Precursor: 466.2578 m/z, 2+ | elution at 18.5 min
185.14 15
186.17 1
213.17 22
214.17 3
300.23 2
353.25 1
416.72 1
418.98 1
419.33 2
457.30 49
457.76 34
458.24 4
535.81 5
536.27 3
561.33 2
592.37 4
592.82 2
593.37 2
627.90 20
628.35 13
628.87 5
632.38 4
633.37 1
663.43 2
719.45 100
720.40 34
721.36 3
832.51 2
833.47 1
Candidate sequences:
- VLSADAVEK	0.99
PTMs: none | Calculated mass: 930.5022 Da | Intensity explained: 73% | Bond coverage: 4 of 8 | Protein match: Transketolase (Blon_1096, B7GQV6) | Organism: Bifidobacterium longum | Residues the ladder does not order: D5-K9
Peak annotations:
  185.14 a2
  213.17 b2
  300.23 b3
  353.25 b4-H2O
  457.30 precursor-H2O++
  561.33 y5
  628.35 a7
  632.38 y6
  633.37 y6 13C
  719.45 y7
  720.40 y7 13C
  832.51 y8
  833.47 y8 13C

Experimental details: Species in the dataset: Bifidobacterium longum subsp. infantis and Bifidobacterium longum subsp. infantis ATCC 15697 = JCM 1222 = DSM 20088. The sample: strain: ATCC 15697 (UMA 272); material: cells; medium: modified MRS with L-cysteine 0.03% only; time: mid-exponential phase. The protein sample was treated with trypsin for digestion. Mass spectrometer: Orbitrap Fusion. MS2 resolution: low (0.5 m/z tolerance).